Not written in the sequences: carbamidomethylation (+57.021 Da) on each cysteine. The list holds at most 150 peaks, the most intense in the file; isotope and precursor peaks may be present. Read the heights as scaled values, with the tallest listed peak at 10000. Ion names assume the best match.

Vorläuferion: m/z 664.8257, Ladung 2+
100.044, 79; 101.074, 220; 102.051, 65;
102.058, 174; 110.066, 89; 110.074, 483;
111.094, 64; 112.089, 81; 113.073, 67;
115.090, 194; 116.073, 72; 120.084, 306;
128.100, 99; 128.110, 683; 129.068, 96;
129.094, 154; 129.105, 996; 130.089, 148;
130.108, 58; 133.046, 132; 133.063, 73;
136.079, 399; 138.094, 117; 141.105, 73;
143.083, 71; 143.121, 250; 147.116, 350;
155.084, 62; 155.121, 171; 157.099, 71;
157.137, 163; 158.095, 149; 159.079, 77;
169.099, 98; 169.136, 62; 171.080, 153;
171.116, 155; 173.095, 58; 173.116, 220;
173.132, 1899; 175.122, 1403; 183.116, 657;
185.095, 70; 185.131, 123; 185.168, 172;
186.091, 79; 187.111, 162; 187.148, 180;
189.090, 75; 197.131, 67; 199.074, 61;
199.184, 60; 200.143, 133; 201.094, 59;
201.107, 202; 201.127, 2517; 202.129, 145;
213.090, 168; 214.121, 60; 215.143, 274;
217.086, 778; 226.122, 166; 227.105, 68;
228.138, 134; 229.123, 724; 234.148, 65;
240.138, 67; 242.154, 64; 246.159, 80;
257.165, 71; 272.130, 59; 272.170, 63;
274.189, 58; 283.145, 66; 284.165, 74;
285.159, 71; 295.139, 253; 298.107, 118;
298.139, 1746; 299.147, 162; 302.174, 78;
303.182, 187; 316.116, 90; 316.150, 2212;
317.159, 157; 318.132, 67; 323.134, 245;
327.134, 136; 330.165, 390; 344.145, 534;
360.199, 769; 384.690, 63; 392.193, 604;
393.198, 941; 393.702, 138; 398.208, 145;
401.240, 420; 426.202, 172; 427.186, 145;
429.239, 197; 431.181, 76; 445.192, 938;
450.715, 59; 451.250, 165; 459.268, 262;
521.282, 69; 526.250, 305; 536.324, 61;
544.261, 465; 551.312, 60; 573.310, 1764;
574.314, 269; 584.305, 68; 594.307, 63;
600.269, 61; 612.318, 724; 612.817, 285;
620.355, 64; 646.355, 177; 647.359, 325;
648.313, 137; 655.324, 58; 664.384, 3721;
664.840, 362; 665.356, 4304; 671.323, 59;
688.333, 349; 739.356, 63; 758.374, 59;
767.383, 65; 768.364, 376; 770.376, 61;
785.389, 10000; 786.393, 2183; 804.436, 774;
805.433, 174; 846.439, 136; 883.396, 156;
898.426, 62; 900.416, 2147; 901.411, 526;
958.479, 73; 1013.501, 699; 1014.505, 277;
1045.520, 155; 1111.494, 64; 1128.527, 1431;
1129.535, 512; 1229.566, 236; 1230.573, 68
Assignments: y3 360.199; y4 459.268; y5 573.310; y6 688.333; y7 785.389; y7^2 393.198; y8 900.416; y8^2 450.715; y9 1013.501; y10 1128.527; y11 1229.566; b3 316.150; b4 429.239; b5 544.261; y7-18 767.383; y7-17 768.364; y7-17^2 384.690; y8-17 883.396; y10-17 1111.494; b3-18 298.139; b5-18 526.250; a4 401.240; int NV 214.121; int TDL 330.165; int DLD 344.145; int TDLD 445.192; y7^2 13C 393.702; y5 13C 574.314; y7 13C 786.393; y9 13C 1014.505; y10 13C 1129.535; y11 13C 1230.573
What it could be: {"VTDLDPDNVGQR": "high"}
Monoisotopic mass: 1327.6368 Da
Error: +0.0 ppm
Backbone bonds with an ion: 9 of 11
Observed mass: 1327.637 Da

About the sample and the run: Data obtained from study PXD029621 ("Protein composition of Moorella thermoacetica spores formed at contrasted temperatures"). In terms of species, the sample is from Moorella thermoacetica ATCC 39073. Experimental condition: strain: ATCC 39073; material: spores; treatment: sporulation at 55 °C; medium: meat liver agar; extract: total spore protein extract. The peptides result from digestion with trypsin. Instrument = Exactive Plus; fragmentation = HCD.